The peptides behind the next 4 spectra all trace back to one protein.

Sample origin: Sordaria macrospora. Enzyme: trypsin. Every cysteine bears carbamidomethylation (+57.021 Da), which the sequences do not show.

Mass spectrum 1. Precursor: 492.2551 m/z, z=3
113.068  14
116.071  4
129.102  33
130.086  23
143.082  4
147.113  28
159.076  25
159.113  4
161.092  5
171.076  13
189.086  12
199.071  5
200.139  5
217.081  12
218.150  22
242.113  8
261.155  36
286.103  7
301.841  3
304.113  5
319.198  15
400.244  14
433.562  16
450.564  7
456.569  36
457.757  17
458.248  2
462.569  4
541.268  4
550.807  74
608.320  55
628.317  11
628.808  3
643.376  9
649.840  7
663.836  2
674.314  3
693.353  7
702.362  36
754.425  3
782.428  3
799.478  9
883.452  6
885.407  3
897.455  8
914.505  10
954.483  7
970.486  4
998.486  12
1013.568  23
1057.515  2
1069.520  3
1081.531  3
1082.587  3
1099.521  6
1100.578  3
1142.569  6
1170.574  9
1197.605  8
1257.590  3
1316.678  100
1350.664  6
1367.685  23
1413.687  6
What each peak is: {"129.102": "y1-18", "130.086": "y1-17", "147.113": "y1", "159.076": "b2", "161.092": "internal-ST-28", "171.076": "internal-ST-18", "189.086": "internal-ST", "199.071": "internal-TD-18", "200.139": "y2-18", "217.081": "internal-TD", "218.150": "y2", "242.113": "b3-18", "286.103": "internal-STD-18", "304.113": "internal-STD", "319.198": "y3", "400.244": "y7^2", "457.757": "y8^2", "550.807": "y10^2", "608.320": "y11^2", "643.376": "y6", "649.840": "y12-18^2", "693.353": "y13-18^2", "702.362": "y13^2", "799.478": "y7", "914.505": "y8", "1013.568": "y9", "1082.587": "y10-18", "1316.678": "y12"}
Top candidate: ASTDSVDRPNITAK
Match probability: 99%

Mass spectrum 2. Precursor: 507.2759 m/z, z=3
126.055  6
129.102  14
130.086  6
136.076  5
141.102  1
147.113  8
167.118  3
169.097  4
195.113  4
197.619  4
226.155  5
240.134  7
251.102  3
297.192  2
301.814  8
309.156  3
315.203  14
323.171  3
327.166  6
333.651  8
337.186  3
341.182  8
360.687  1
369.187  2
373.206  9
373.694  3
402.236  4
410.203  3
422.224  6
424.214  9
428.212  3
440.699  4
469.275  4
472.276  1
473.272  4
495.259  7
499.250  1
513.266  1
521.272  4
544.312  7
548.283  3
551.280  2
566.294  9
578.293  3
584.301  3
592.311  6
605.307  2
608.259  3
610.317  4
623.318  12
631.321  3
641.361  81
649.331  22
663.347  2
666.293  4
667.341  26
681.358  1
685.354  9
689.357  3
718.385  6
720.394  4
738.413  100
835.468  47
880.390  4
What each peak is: {"129.102": "y1-18", "130.086": "y1-17", "141.102": "internal-PA-28", "147.113": "y1", "167.118": "internal-PP-28", "169.097": "internal-PA", "195.113": "internal-PP", "226.155": "internal-KP", "240.134": "internal-PAA", "297.192": "y3-18", "315.203": "y3", "327.166": "b3-18", "337.186": "internal-PPAA", "341.182": "internal-PAAT", "402.236": "y4", "424.214": "b4-18", "473.272": "y5", "495.259": "b5-18", "513.266": "b5", "521.272": "internal-PPPAAS", "544.312": "y6", "551.280": "b12-17^2", "566.294": "b6-18", "584.301": "b6", "641.361": "y7", "667.341": "b7-18", "685.354": "b7", "738.413": "y8", "835.468": "y9"}
Top candidate: ESKPAATPPPAASPAK
Match probability: 99%
Likely also present: GRAHEDVDYGDNPKVPEK [z=4] - y3 373.206, b4 422.224, y4 472.276, b6 666.293, b8 880.390

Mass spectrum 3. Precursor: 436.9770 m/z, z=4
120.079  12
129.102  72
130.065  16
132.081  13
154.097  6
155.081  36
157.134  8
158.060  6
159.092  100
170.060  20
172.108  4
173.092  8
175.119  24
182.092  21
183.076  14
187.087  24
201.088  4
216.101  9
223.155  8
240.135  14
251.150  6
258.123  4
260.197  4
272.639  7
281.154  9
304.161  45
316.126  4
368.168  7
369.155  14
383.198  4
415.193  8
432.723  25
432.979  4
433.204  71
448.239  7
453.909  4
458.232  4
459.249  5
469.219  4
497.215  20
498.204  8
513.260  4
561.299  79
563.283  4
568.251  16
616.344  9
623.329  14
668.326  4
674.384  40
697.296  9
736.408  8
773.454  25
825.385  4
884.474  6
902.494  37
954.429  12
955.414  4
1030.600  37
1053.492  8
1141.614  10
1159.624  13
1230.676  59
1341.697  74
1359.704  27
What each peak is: {"159.092": "immonium W", "172.108": "a2", "173.092": "internal-EA-28", "175.119": "y1", "182.092": "b2-18", "183.076": "b2-17", "201.088": "internal-EA", "258.123": "internal-AW", "272.639": "y4-17^2", "281.154": "y4^2", "304.161": "y2", "368.168": "b3-18", "369.155": "b3-17", "415.193": "y3-18", "432.723": "precursor-17^4", "433.204": "y3", "453.909": "y11^3", "497.215": "b4-18", "498.204": "b4-17", "561.299": "y4", "568.251": "b5-18", "674.384": "y5", "697.296": "b6-18", "773.454": "y6", "825.385": "b7-18", "902.494": "y7", "954.429": "b8-18", "955.414": "b8-17", "1053.492": "b9-18", "1141.614": "y9-18", "1159.624": "y9", "1230.676": "y10", "1341.697": "y11-18", "1359.704": "y11"}
Top candidate: QAWEAEKEVIKEER
Match probability: 99%

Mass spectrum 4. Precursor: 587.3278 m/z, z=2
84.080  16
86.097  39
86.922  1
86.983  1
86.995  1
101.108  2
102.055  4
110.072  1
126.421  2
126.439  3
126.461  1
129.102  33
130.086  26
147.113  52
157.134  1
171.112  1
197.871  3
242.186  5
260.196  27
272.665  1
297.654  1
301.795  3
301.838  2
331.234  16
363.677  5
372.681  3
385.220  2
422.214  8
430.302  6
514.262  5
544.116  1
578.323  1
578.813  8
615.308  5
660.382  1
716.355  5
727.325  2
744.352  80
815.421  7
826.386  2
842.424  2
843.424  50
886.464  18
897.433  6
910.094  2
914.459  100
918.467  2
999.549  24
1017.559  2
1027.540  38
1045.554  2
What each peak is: {"84.080": "immonium K-17", "86.097": "immonium L/I", "101.108": "immonium K", "102.055": "immonium E", "129.102": "y1-18", "130.086": "y1-17", "147.113": "y1", "171.112": "internal-VA", "242.186": "y2-18", "260.196": "y2", "331.234": "y3", "363.677": "b6-18^2", "372.681": "b6^2", "385.220": "b3", "422.214": "b7^2", "430.302": "y4", "514.262": "b4", "578.323": "precursor-18^2", "578.813": "precursor-17^2", "615.308": "b5", "716.355": "a6", "727.325": "b6-17", "744.352": "b6", "815.421": "a7", "826.386": "b7-17", "843.424": "b7", "886.464": "a8", "897.433": "b8-17", "914.459": "b8", "999.549": "a9", "1027.540": "b9"}
Top candidate: RVEETEVALK
Match probability: 99%

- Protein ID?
  TATA element modulatory factor 1 TATA binding domain-containing protein (SMACR_00482, A0A8S9A1P1).

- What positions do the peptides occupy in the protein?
  ESKPAATPPPAASPAK (44-59), ASTDSVDRPNITAK (114-127), RVEETEVALK (589-598), QAWEAEKEVIKEER (609-622).

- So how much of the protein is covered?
  Coverage = 54/903 residues = 6%.